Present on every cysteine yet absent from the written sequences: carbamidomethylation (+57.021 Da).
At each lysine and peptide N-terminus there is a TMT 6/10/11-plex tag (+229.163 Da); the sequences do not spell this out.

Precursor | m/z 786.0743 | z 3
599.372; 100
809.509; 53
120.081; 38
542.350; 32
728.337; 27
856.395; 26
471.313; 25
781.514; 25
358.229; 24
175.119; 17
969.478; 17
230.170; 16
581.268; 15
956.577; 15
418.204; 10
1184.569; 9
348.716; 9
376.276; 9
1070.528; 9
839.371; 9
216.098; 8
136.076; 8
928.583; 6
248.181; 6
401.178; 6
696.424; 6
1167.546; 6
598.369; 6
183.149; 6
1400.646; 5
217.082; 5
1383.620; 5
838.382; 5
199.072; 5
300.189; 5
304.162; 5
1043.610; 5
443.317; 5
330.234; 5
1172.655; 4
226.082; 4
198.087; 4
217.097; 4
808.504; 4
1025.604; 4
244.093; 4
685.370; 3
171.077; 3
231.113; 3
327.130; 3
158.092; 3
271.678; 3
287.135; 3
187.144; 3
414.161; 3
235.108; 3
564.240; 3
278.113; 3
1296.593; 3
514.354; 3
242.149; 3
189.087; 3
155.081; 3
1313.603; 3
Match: QLAGPLFSENTLQFYNER 0.99
Mods: only the fixed ones | Formula: C104[13C]4H163N26[15N]O32 | Calculated mass: 2355.2062 Da | Error: -2.2 ppm | Cleavages seen: 17 of 17 | Protein: Mediator of RNA polymerase II transcription subunit 24 (MED24, O75448) | Residues: 645-662 | Organism: Homo sapiens | Stretches of unproven order: none
Fragment matches:
599.372; 100 (b4)
809.509; 53 (b6)
120.081; 38 (immonium F)
542.350; 32 (b3)
728.337; 27 (y5)
856.395; 26 (y6)
471.313; 25 (b2)
781.514; 25 (a6)
358.229; 24 (b1)
175.119; 17 (y1)
969.478; 17 (y7)
230.170; 16 (whole tag)
581.268; 15 (y4)
956.577; 15 (b7)
418.204; 10 (y3)
1184.569; 9 (y9)
348.716; 9 (?)
376.276; 9 (?)
1070.528; 9 (y8)
839.371; 9 (y6-NH3)
216.098; 8 (int(NT))
136.076; 8 (immonium Y)
928.583; 6 (a7)
248.181; 6 (?)
401.178; 6 (y3-NH3)
696.424; 6 (b5)
1167.546; 6 (y9-NH3)
598.369; 6 (?)
183.149; 6 (?)
1400.646; 5 (y11)
217.082; 5 (int(SE))
1383.620; 5 (y11-NH3)
838.382; 5 (y6-H2O)
199.072; 5 (int(SE-H2O))
300.189; 5 (?)
304.162; 5 (y2)
1043.610; 5 (b8)
443.317; 5 (a2)
330.234; 5 (a1)
1172.655; 4 (b9)
226.082; 4 (int(EN-H2O))
198.087; 4 (int(NT-H2O))
217.097; 4 (int(FS-H2O))
808.504; 4 (?)
1025.604; 4 (b8-H2O)
244.093; 4 (int(EN))
685.370; 3 (?)
171.077; 3 (?)
231.113; 3 (?)
327.130; 3 (?)
158.092; 3 (y1-NH3)
271.678; 3 (?)
287.135; 3 (y2-NH3)
187.144; 3 (?)
414.161; 3 (?)
235.108; 3 (int(FS))
564.240; 3 (y4-NH3)
278.113; 3 (int(YN))
1296.593; 3 (y10-NH3)
514.354; 3 (a3)
242.149; 3 (int(LQ))
189.087; 3 (int(SE-CO))
155.081; 3 (int(GP))
1313.603; 3 (y10)

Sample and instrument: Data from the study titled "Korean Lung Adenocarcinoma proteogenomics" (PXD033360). Sample source (organism): Homo sapiens. Sample details: material: lung tissue; clinical group: never-smoker lung adenocarcinoma without EGFR or ALK alteration; extract: tryptic peptides, high-pH reversed-phase fraction, global proteome; fraction: 7. The protease here was trypsin. The mass spectrometer used was Q Exactive, with HCD as the fragmentation method.